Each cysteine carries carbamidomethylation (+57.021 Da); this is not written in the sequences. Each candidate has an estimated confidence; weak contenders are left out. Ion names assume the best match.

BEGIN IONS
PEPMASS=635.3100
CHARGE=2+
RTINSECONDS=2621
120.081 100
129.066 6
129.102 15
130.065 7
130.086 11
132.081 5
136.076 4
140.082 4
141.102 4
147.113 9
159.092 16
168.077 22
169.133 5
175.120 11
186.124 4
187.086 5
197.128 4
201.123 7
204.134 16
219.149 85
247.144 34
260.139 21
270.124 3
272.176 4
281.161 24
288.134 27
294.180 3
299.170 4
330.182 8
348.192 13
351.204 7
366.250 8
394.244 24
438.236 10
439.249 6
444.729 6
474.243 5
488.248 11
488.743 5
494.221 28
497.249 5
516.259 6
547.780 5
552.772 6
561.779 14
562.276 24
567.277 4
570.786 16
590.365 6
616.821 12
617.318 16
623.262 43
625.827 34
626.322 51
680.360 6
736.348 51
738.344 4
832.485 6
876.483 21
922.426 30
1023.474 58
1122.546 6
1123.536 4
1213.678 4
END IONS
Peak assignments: 175.120 y1 +R, 494.221 y4 +GMM, 623.262 y5 +E, 736.348 y6 +I, 922.426 y7 +W, 1023.474 y8 +T, 1122.546 y9 +V, 561.779 y9^2, 247.144 b2 +FV, 348.192 b3 +T, 552.772 y9-H2O^2, 330.182 b3-H2O, 516.259 b4-H2O, 219.149 a2, 201.123 internal-VT, 260.139 internal-TW-CO, 270.124 internal-TW-H2O, 288.134 internal-TW, 120.081 Imm-F, 159.092 Imm-W
ID: FVTWIEGMMR
Confidence: near certain
PTMs: none
Molecular formula: C58H88N14O14S2
Precursor mass error: +0.7 ppm
Explained intensity: 56%
Backbone bonds with an ion: 7 of 9
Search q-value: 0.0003
Protein: Apolipoprotein(a) (LPA, P08519)
Observed mass: 1268.605 Da

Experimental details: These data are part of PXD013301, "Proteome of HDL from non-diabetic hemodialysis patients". In terms of species, the sample is from Homo sapiens. Recorded for this sample: material: HDL from plasma; clinical group: hemodialysis, non-diabetic. Digest: trypsin. Recorded on Q Exactive.